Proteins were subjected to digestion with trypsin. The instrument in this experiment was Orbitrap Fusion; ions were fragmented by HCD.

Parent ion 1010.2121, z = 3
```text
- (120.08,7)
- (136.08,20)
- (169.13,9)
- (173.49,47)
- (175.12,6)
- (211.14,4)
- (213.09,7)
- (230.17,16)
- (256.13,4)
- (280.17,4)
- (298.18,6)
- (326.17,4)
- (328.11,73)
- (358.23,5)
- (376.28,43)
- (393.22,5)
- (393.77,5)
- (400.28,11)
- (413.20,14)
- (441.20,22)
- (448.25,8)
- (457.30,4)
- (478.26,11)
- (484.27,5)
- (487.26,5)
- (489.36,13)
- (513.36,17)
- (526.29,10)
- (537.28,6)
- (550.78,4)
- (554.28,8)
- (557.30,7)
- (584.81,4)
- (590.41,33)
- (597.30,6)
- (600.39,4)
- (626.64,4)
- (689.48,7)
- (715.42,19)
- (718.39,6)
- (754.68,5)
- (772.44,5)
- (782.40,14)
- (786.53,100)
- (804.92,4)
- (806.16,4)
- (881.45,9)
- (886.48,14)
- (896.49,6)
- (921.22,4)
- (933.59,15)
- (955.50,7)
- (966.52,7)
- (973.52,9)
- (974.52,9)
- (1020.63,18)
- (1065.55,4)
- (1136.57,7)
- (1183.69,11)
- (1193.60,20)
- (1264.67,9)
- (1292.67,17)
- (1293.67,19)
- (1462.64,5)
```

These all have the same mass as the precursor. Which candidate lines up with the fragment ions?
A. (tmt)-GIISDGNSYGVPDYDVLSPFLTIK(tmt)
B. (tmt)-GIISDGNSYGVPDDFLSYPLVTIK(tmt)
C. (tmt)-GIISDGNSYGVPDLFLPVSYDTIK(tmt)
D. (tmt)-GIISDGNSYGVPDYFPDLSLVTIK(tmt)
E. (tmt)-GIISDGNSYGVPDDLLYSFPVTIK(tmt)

Answer: E

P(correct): 99%
Marked peaks:
| m/z | ion |
|---|---|
| 376.28 | y1 |
| 489.36 | y2 |
| 590.41 | y3 |
| 689.48 | y4 |
| 786.53 | y5 |
| 393.77 | y5²⁺ |
| 933.59 | y6 |
| 1020.63 | y7 |
| 1183.69 | y8 |
| 400.28 | b2 |
| 513.36 | b3 |
| 600.39 | b4 |
| 715.42 | b5 |
| 772.44 | b6 |
| 886.48 | b7 |
| 973.52 | b8 |
| 1136.57 | b9 |
| 1193.60 | b10 |
| 1292.67 | b11 |
| 955.50 | b8-H2O |
| 1264.67 | a11 |
| 213.09 | internal PD |
| 280.17 | internal PVT-H2O |
| 298.18 | internal PVT |
| 328.11 | internal PDD |
| 441.20 | internal PDDL |
| 554.28 | internal PDDLL |
| 120.08 | F immonium |
| 136.08 | Y immonium |
| 230.17 | whole tag |
| 974.52 | b8 isotope |
| 1293.67 | b11 isotope |